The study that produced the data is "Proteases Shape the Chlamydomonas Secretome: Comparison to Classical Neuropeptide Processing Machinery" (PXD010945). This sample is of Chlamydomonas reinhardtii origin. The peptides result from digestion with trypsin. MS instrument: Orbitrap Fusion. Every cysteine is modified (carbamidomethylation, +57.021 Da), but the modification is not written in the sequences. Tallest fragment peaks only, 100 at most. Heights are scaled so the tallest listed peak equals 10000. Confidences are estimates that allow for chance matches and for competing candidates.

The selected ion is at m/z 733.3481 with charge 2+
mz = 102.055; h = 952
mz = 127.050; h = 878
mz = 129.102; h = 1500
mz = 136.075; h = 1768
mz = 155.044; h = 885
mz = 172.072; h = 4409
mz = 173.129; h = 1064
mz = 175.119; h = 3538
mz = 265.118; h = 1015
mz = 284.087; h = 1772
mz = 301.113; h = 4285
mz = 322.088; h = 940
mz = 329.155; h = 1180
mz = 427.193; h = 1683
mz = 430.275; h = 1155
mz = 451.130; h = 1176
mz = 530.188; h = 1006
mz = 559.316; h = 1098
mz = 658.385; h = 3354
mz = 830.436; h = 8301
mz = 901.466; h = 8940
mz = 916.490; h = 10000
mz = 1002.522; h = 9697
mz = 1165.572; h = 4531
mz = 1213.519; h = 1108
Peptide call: GNEYTAGDVEAALR (0.99)
Modified residues: none; Formula: C61H96N18O24; Calculated mass: 1464.6845 Da; Bonds covered: 9 of 13; Measured neutral mass: 1464.682 Da; Residues the ladder does not order: G1-N2, G7-D8, A11-L13
Fragment assignments: 102.06 is imm. E | 136.08 is imm. Y | 155.04 is b2-NH3 | 172.07 is b2 | 175.12 is y1 | 265.12 is int(YT) | 284.09 is b3-NH3 | 301.11 is b3 | 430.28 is y4 | 559.32 is y5 | 658.39 is y6 | 830.44 is y8 | 901.47 is y9 | 1002.52 is y10 | 1165.57 is y11